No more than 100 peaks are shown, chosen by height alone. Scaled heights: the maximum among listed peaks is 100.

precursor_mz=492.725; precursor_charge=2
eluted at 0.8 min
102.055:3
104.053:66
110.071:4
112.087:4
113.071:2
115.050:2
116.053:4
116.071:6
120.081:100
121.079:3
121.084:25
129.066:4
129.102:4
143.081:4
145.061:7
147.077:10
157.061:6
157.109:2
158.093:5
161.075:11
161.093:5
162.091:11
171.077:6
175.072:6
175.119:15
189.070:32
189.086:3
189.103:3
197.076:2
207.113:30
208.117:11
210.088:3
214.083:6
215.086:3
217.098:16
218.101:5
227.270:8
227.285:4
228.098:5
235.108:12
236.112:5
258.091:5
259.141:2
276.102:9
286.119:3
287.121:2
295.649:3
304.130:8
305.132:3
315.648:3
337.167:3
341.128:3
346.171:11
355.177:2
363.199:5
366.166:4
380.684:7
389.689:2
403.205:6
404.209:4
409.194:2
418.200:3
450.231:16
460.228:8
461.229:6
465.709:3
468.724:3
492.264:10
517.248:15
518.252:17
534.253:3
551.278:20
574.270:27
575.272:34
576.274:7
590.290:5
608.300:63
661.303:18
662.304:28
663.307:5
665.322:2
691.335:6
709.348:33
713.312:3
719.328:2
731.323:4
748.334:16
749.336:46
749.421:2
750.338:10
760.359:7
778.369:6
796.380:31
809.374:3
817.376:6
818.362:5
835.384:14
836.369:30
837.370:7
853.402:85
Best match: MGSTGTSSTR
ID confidence: 0.99
PTMs: none
Elemental formula: C36H65N13O17S
Monoisotopic mass: 983.4342 Da
Matched intensity: 47%
Neutral mass: 983.435 Da
Termini: one end was not made by the enzyme
Residues whose order the peaks leave open: S8-T9
Ions assigned: 104.053: imm M, 112.087: imm R-NH3, 145.061: internal GS, 147.077: internal SS-CO, 157.061: internal SS-H2O, 157.109: y1-H2O, 158.093: y1-NH3, 161.075: a2, 161.093: internal ST-CO, 171.077: internal ST-H2O, 175.072: internal SS, 175.119: y1, 189.070: b2, 189.086: internal ST, 258.091: b3-H2O, 259.141: y2-NH3, 276.102: b3, 295.649: y6-H2O++, 346.171: y3-NH3, 355.177: y7++, 363.199: y3, 389.689: y8-H2O++, 418.200: y9-H2O++, 450.231: y4, 534.253: y5-NH3, 551.278: y5, 590.290: y6-H2O, 608.300: y6, 691.335: y7-H2O, 709.348: y7, 778.369: y8-H2O, 796.380: y8, 835.384: y9-H2O, 836.369: y9-NH3, 837.370: y9-NH3 M+1, 853.402: y9

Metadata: Cleavage enzyme: trypsin. Method used for fragmentation: HCD.